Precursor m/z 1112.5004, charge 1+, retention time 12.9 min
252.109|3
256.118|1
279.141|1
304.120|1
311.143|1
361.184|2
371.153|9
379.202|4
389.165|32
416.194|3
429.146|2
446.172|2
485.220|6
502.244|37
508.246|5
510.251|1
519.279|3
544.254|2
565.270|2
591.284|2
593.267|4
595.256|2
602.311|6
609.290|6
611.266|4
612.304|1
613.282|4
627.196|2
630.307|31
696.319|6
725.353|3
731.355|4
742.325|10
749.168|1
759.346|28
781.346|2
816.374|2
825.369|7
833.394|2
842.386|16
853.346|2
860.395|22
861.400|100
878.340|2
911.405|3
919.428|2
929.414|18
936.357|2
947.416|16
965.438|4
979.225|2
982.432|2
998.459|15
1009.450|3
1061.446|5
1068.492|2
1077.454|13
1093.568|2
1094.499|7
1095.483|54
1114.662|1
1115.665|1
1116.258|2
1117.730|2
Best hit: NHHLQETSF (99%)
PTMs: none | Theoretical neutral mass: 1111.5047 Da | Error: -10.4 ppm | Explained intensity: 78% | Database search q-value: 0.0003 | Precursor neutral mass: 1111.493 Da | Residues the ladder does not order: none
Peak assignments:
611.27,y5
861.40,y7
998.46,y8
252.11,b2
389.17,b3
502.24,b4
630.31,b5
759.35,b6
860.40,b7
947.42,b8
485.22,b4-NH3
612.30,b5-H2O
613.28,b5-NH3
742.33,b6-NH3
842.39,b7-H2O
929.41,b8-H2O
602.31,a5
731.36,a6
919.43,a8
1094.50,prec-H2O
1095.48,prec-NH3
379.20,internal HLQ
508.25,internal HLQE

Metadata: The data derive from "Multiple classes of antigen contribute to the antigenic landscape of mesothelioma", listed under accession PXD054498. The sample was obtained from Homo sapiens. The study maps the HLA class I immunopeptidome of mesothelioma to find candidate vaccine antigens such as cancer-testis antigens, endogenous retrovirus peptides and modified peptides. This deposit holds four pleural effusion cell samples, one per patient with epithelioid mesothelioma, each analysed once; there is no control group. Conditions of this sample: material: pleural effusion cells; clinical group: epithelioid malignant pleural mesothelioma; extract: HLA class I peptides (W6/32 immunoprecipitation). Enzyme: none (no digestion step). The measurements were made on Bruker Daltonics timsTOF series.